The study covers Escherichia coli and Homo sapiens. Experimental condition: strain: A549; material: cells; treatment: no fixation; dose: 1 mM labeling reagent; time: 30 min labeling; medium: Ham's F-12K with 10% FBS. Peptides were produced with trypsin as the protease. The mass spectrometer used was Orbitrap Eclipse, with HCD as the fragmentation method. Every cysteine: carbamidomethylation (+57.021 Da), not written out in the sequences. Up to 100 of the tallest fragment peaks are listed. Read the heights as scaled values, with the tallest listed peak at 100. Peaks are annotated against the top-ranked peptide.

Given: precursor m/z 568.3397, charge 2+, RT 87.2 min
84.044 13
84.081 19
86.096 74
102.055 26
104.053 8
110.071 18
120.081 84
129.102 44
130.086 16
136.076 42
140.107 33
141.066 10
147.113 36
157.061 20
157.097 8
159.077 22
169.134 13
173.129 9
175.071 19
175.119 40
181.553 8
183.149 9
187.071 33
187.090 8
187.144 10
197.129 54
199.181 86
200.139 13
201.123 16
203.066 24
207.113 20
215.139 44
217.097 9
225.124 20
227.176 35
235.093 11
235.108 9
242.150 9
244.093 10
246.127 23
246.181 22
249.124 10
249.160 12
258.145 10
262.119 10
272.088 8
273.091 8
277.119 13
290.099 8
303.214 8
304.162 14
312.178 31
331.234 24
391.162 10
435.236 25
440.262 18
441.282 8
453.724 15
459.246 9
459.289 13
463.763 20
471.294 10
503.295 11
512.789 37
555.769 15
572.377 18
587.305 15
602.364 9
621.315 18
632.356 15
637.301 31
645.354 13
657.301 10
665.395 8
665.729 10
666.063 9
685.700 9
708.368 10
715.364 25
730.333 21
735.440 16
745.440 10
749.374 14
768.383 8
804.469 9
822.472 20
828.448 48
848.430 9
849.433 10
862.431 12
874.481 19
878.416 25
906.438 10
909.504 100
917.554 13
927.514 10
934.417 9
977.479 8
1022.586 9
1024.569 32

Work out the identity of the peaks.
y1+ = 147.113, y2+ = 331.234, y3+ = 459.289, y4+ = 572.377, y5+ = 735.440, y6+ = 822.472, y7+ = 909.504, y8+ = 1022.586, b2+ = 227.176, y1-H2O+ = 129.102, y1-NH3+ = 130.086, y3-H2O+ = 441.282, y6-H2O+ = 804.469, a2+ = 199.181, imm. Q-NH3 = 84.044, imm. K-NH3 = 84.081, imm. L/I = 86.096, imm. Y = 136.076

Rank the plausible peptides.
LLSSYLQK[Propionyl]K (0.90)

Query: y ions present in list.
y1, y2, y3, y4, y5, y6, y7 and y8.

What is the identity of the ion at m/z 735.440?
The identity of the m/z 735.440 peak is y5+: the last 5 residues (YLQKK), charge 1+.

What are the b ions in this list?
b2.

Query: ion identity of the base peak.
m/z 909.504 is y7+: the last 7 residues (SSYLQKK), charge 1+.